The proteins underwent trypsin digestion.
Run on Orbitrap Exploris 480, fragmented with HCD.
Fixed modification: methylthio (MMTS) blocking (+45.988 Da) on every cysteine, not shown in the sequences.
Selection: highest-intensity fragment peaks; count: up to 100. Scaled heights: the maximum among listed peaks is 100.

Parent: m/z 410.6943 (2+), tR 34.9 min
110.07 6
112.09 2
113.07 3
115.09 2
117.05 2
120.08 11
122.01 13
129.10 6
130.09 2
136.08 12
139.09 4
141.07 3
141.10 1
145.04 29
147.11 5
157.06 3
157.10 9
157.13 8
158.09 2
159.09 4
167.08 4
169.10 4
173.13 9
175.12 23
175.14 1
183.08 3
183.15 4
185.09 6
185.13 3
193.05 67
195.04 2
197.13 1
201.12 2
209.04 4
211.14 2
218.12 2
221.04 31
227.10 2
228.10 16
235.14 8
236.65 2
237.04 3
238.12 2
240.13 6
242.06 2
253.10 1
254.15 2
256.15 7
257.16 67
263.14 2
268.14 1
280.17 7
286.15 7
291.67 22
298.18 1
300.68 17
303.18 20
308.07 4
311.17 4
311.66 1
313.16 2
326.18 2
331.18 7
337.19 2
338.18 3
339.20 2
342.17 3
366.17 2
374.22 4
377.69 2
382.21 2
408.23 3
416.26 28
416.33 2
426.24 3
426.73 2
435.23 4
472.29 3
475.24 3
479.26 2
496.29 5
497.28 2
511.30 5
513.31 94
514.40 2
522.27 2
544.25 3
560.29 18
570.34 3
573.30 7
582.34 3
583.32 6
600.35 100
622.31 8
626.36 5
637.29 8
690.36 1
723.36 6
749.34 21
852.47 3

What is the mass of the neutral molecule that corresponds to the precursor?
The m/z less the proton mass (1.00728), all multiplied by 2, is 819.374 Da.

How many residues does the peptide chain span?
Number of residues: 7.

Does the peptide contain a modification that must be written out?
No modification to report.

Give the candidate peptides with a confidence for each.
ACSPLQR
Conf.: 99%

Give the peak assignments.
175.12 → y1
303.18 → y2
416.26 → y3
513.31 → y4
257.16 → y4(2+)
600.35 → y5
300.68 → y5(2+)
749.34 → y6
221.04 → b2
308.07 → b3
158.09 → y1-NH3
286.15 → y2-NH3
496.29 → y4-NH3
582.34 → y5-H2O
583.32 → y5-NH3
291.67 → y5-H2O(2+)
366.17 → y6-H2O(2+)
193.05 → a2
157.10 → SP-CO internal
167.08 → SP-H2O internal
183.15 → PL-CO internal
185.09 → SP internal
209.04 → CS-CO internal
211.14 → PL internal
237.04 → CS internal
339.20 → PLQ internal
112.09 → Imm-R-NH3

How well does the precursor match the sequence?
Calc. m/z 410.6938, error +1.1 ppm.

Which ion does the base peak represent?
The signal at m/z 600.35 is annotated y5: the last 5 residues (SPLQR), charge 1+.

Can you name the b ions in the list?
b2 and b3.

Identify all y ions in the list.
y1, y2, y3, y4, y5 and y6.